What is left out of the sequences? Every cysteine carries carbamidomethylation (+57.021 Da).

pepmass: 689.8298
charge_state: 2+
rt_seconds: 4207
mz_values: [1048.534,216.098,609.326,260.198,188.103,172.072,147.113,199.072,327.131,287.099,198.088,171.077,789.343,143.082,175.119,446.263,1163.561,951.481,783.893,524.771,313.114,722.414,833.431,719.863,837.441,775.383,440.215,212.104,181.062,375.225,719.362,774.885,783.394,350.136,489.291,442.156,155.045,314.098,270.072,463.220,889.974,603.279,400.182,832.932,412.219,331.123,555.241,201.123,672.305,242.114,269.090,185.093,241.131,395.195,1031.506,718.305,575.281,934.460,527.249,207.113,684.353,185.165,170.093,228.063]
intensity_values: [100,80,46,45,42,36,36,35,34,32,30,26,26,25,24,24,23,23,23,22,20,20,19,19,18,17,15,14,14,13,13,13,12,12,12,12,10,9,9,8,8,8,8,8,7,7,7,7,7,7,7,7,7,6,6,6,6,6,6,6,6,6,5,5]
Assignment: NTDPNDIYADLK - 99%
Modified residues: none; Monoisotopic mass: 1377.6412 Da; Error: +2.8 ppm; Intensity explained: 61%; Cleavages seen: 10 of 11; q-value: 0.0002; Source protein: Trehalase (P32358); Organism: Bombyx mori; Neutral mass: 1377.645 Da; Residues the ladder does not order: N1-T2
Ion assignments:
1048.534 y9
216.098 b2
609.326 y5
260.198 y2
188.103 a2
147.113 y1
199.072 b2-NH3
327.131 internal DPN
198.088 b2-H2O
446.263 y4
1163.561 y10
951.481 y8
524.771 y9²⁺
313.114 b3-H2O
722.414 y6
837.441 y7
440.215 internal PNDI
212.104 internal PN
375.225 y3
350.136 internal YAD
442.156 internal DPND
314.098 b3-NH3
463.220 internal DIYA
603.279 internal PNDIY
331.123 b3
1031.506 y9-NH3
934.460 y8-NH3

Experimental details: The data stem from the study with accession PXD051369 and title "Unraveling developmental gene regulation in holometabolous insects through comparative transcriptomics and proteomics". Source organism: Bombyx mori. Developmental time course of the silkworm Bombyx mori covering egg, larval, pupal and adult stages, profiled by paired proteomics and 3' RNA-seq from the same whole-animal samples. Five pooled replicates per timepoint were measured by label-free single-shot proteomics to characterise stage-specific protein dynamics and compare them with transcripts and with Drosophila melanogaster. Recorded for this sample: material: whole animal; time: pupa, day 3 post-pupation; stage: pupa. Digest: trypsin. MS instrument: Orbitrap Exploris 480 | fragmentation: HCD.